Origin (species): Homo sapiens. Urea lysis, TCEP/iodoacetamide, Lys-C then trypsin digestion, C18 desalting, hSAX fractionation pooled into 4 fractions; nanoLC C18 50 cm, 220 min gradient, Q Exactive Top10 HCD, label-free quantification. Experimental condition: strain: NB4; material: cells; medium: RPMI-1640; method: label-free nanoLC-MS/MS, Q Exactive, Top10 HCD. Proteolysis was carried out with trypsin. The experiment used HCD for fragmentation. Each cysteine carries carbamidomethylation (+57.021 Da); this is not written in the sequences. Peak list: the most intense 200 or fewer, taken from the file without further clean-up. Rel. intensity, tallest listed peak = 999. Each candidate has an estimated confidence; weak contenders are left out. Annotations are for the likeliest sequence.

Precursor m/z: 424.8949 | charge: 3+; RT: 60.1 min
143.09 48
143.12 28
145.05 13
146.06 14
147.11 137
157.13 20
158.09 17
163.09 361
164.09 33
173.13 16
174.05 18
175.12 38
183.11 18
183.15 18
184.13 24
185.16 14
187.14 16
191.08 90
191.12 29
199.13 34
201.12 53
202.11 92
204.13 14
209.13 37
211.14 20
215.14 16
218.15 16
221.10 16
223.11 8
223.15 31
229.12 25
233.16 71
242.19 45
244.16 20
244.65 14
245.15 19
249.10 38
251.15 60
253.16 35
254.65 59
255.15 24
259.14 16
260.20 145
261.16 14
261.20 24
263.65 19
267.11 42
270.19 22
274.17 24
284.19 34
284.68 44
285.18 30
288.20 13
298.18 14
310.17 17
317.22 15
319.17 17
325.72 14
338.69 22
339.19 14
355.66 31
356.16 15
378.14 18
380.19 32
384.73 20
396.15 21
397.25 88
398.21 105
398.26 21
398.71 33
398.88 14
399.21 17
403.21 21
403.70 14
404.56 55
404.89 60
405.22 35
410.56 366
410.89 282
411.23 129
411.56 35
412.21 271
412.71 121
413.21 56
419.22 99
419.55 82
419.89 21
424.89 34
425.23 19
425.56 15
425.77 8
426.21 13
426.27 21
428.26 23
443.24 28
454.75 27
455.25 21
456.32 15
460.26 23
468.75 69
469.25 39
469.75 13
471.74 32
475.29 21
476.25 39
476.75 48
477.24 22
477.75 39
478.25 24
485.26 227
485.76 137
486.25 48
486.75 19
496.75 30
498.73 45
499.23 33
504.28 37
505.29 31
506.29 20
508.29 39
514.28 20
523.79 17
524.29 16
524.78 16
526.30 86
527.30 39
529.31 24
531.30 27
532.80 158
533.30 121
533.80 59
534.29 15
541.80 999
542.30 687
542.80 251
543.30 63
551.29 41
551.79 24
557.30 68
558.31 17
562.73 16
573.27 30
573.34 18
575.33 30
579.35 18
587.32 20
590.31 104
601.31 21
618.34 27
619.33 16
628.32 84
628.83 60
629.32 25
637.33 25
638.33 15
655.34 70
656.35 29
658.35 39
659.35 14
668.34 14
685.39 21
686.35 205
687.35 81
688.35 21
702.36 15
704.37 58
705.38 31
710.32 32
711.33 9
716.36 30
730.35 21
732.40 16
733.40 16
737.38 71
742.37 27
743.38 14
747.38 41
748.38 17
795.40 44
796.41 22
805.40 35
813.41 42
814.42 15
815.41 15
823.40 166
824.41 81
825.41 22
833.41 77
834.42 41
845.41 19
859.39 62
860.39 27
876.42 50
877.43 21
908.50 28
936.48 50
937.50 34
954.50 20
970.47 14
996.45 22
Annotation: 147.11 y1 +K, 260.20 y2 +L, 397.25 y3 +H, 199.13 y3^2, 526.30 y4 +E, 263.65 y4^2, 655.34 y5 +E, 742.37 y6 +S, 813.41 y7 +A, 485.26 y8^2 +R, 541.80 y9^2 +L, 191.08 b1 +(+43.01)-F, 460.26 b3 +LR, 531.30 b4 +A, 747.38 b6 +SE, 876.42 b7 +E, 242.19 y2-18, 508.29 y4-18, 254.65 y4-18^2, 637.33 y5-18, 319.17 y5-18^2, 795.40 y7-18, 476.25 y8-18^2, 476.75 y8-17^2, 532.80 y9-18^2, 443.24 b3-17, 514.28 b4-17, 601.31 b5-17, 730.35 b6-17, 859.39 b7-17, 996.45 b8-17, 498.73 b8-17^2, 163.09 a1, 419.22 precursor-17^3, 424.89 precursor^3, 223.15 internal HL-28, 249.10 internal EH-18, 251.15 internal HL, 267.11 internal EH, 270.19 internal LR, 378.14 internal EEH-18, 380.19 internal EHL, 396.15 internal EEH, 428.26 internal LRAS, 164.09 a1+i, 255.15 y4-18^2+i, 261.20 y2+i, 398.26 y3+i, 419.55 precursor-17^3+i, 419.89 precursor-17^3+2i, 425.23 precursor^3+i, 425.56 precursor^3+2i, 485.76 y8^2+i, 486.25 y8^2+2i, 499.23 b8-17^2+i, 527.30 y4+i, 533.30 y9-18^2+i, 533.80 y9-18^2+2i, 542.30 y9^2+i, 542.80 y9^2+2i, 543.30 y9^2+3i, 638.33 y5-18+i, 656.35 y5+i, 743.38 y6+i, 748.38 b6+i, 796.41 y7-18+i, 814.42 y7+i, 860.39 b7-17+i, 877.43 b7+i
Top hit: (+43.01)-FLRASEEHLK
Assignment confidence: 99%
Chemical formula: C56H89N17O17
Theoretical neutral mass: 1271.6622 Da
Precursor error: +0.5 ppm
Protein's organism: Homo sapiens
Stretches of unproven order: none